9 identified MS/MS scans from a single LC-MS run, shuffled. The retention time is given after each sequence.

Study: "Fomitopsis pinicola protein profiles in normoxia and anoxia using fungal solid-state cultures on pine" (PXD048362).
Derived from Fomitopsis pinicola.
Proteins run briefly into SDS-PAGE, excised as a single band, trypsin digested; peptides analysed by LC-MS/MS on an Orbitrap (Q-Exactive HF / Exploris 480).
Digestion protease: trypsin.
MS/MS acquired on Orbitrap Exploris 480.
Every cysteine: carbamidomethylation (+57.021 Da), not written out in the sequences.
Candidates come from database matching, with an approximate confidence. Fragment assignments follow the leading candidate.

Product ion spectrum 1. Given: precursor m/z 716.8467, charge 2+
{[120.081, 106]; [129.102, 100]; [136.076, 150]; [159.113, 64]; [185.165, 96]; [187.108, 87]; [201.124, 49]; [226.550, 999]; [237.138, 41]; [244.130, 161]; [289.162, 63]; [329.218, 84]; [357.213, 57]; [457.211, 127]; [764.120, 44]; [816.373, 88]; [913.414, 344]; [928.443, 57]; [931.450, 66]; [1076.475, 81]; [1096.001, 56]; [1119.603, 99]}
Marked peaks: 913.41 y8; 244.13 b3; 136.08 imm. Y; 457.21 y8^2; 187.11 b2; 329.22 a4; 1076.48 y9; 159.11 a2; 289.16 y3; 357.21 b4
Best hit: SVGLYPPWEDGGR
Probability correct: 99%
Recorded at 69.8 min

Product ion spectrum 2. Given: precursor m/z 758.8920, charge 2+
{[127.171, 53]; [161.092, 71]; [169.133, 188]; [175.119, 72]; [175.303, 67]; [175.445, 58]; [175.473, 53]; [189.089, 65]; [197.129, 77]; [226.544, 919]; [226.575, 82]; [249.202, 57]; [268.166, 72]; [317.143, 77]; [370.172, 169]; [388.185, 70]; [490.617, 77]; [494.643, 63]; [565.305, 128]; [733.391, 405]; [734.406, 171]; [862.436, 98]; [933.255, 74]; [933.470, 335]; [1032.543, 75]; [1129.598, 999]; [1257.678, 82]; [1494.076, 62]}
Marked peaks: 1129.60 y10; 733.39 y6; 933.47 y8; 169.13 internal PV-CO; 370.17 b5-H2O; 565.31 y10^2; 862.44 y7; 1257.68 y12; 197.13 internal PV; 317.14 b4; 1032.54 y9; 175.12 y1; 268.17 internal APV; 161.09 a2; 388.19 b5; 189.09 b2
Best hit: TSAGAPVAEPYAVQR
Probability correct: 99%
Recorded at 36.0 min

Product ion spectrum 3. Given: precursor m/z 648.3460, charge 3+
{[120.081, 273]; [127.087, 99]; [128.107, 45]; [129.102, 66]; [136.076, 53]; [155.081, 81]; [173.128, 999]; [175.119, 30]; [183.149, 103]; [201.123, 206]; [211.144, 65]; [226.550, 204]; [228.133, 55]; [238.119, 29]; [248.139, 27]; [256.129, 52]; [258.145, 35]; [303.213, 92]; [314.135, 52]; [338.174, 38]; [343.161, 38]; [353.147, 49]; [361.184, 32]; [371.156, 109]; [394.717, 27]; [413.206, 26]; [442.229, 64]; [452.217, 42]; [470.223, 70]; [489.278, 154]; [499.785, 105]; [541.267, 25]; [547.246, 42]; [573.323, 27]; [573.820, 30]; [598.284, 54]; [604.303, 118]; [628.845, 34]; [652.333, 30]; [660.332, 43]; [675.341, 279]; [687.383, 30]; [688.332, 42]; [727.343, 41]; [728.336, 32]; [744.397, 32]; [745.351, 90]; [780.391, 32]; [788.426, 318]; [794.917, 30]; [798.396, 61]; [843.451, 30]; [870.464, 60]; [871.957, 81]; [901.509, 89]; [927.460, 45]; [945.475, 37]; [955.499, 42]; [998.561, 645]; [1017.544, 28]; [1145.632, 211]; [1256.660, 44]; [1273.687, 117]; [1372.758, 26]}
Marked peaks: 173.13 a2; 998.56 y9; 788.43 y7; 675.34 y6; 120.08 imm. F; 1145.63 y10; 201.12 b2; 489.28 y4; 604.30 y5; 1273.69 y11; 371.16 internal GPTD; 499.79 y9^2; 183.15 internal PI-CO; 127.09 internal GP-CO; 303.21 y2; 901.51 y8; 871.96 y16^2; 155.08 internal GP; 129.10 y1-H2O; 211.14 internal PI; 798.40 b8; 228.13 internal VQ; 256.13 internal GPT; 314.14 internal PTD; 927.46 b9-H2O; 1256.66 y11-NH3; 688.33 internal PTDVQF; 343.16 internal DVQ; 338.17 y6^2; 945.48 b9; 258.15 b3; 744.40 y13^2; 780.39 b8-H2O; 794.92 y14^2; 573.82 y10^2 isotope; 652.33 b7-H2O; 843.45 y15^2; 238.12 internal GPT-H2O; 394.72 y7^2; 573.32 y10^2; 1372.76 y12; 413.21 internal PTDV
Best hit: TVGPTDVQFPIIADADRK
Probability correct: 99%
Recorded at 68.4 min

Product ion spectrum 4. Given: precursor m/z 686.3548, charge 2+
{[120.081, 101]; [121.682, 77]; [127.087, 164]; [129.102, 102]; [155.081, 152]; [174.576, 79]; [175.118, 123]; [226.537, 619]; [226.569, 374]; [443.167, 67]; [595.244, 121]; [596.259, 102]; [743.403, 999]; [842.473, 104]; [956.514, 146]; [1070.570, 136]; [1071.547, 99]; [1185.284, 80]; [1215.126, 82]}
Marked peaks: 743.40 y7; 127.09 a2; 155.08 b2; 956.51 y9; 175.12 y1; 842.47 y8; 120.08 imm. F
Best hit: GPFNNVPVTAEAR
Probability correct: 99%
Recorded at 46.1 min

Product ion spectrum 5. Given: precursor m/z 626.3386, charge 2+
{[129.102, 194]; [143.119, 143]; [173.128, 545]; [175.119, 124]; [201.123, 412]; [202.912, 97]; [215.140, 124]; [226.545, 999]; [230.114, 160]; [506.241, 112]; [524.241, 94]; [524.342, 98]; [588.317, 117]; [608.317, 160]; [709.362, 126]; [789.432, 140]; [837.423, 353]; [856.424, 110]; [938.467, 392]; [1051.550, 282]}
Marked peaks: 173.13 a2; 201.12 b2; 938.47 y10; 837.42 y9; 1051.55 y11; 608.32 y6; 230.11 internal TGA; 709.36 y7; 175.12 y1; 215.14 internal LT
Best hit: TVLTGATGGTAFR
Probability correct: 99%
Recorded at 41.0 min

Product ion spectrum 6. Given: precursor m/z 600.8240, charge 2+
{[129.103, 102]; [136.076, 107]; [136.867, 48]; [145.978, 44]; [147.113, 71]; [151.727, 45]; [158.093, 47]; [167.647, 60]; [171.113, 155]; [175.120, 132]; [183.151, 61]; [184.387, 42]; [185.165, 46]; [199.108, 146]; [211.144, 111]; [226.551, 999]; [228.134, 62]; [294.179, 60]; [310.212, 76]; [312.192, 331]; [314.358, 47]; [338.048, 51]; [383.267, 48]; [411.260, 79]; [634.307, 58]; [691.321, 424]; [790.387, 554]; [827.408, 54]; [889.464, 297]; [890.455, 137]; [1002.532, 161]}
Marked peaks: 790.39 y8; 691.32 y7; 312.19 b3; 889.46 y9; 1002.53 y10; 171.11 a2; 199.11 b2; 175.12 y1; 211.14 internal PL; 411.26 b4; 310.21 internal PLV; 183.15 internal PL-CO; 294.18 b3-H2O; 634.31 y6; 383.27 a4; 158.09 y1-NH3
Best hit: TPLVVGMGEAAR
Probability correct: 99%
Recorded at 47.0 min

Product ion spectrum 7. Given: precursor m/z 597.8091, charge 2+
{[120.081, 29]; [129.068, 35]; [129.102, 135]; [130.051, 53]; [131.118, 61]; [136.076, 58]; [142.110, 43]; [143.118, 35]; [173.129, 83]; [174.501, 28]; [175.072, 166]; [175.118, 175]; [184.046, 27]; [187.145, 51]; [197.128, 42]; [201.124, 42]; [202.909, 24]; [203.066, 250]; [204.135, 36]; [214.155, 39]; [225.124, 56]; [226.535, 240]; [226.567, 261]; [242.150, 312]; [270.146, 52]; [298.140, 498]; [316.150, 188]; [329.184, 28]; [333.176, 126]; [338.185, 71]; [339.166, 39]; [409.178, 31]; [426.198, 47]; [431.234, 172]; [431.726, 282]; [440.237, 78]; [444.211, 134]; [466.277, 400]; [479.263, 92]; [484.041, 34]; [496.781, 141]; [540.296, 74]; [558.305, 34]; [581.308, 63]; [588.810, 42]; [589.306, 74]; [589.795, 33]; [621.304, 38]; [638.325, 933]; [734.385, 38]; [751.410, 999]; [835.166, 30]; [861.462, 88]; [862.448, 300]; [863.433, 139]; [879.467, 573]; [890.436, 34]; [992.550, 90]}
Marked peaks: 751.41 y6; 638.33 y5; 879.47 y7; 298.14 b3-H2O; 466.28 y3; 242.15 internal LQ; 862.45 y7-NH3; 431.73 y7-NH3^2; 203.07 b2; 316.15 b3; 175.12 y1; 431.23 y7-H2O^2; 175.07 a2; 496.78 y8^2; 444.21 b4; 992.55 y8; 861.46 y7-H2O; 173.13 internal SL-CO; 440.24 y7^2; 540.30 y9^2; 338.19 y2; 581.31 y4; 136.08 imm. Y; 426.20 b4-H2O; 588.81 precursor-H2O^2; 201.12 internal SL; 214.16 internal LQ-CO; 621.30 y5-NH3; 734.39 y6-NH3; 329.18 internal SLQ
Best hit: DSLQLGDKYR
Probability correct: 99%
Recorded at 36.5 min

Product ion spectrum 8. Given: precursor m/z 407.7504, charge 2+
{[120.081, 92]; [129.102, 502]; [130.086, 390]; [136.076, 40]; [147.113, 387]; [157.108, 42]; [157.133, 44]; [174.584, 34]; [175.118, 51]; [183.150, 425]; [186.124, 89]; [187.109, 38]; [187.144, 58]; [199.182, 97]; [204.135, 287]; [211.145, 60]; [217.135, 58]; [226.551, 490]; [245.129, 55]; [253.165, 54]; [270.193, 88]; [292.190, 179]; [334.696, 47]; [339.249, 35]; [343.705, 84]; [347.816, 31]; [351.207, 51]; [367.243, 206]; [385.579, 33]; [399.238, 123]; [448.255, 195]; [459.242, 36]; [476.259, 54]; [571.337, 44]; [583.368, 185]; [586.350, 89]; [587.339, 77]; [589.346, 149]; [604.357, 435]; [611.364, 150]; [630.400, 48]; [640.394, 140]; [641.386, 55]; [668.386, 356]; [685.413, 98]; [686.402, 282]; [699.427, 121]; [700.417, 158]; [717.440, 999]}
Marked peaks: 717.44 y6; 129.10 y1-H2O; 604.36 y5; 183.15 a2; 130.09 y1-NH3; 147.11 y1; 668.39 b6; 204.14 y2; 367.24 b3; 448.26 y4; 583.37 a5; 700.42 y6-NH3; 611.36 b5; 640.39 a6; 399.24 precursor-NH3^2; 120.08 imm. F; 186.12 y2-H2O; 270.19 internal LR; 587.34 y5-NH3; 211.15 b2; 217.14 internal PF-CO; 245.13 internal PF; 351.21 y3; 334.70 b6^2; 187.11 y2-NH3; 339.25 a3
Best hit: PLRPFGK
Probability correct: 99%
Recorded at 44.2 min

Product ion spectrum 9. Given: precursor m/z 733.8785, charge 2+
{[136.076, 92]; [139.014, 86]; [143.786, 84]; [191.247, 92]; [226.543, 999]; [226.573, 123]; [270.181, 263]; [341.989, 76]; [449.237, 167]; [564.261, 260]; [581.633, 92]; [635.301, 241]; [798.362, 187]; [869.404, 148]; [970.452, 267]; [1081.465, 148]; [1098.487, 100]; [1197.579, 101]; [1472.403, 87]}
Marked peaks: 970.45 y10; 270.18 b3; 564.26 y6; 635.30 y7; 798.36 y8; 449.24 y5; 869.40 y9; 1081.47 y11-NH3; 1197.58 y12; 136.08 imm. Y
Best hit: VGIVQTAYAN[Deamidated]GGSTK
Probability correct: 99%
Recorded at 37.3 min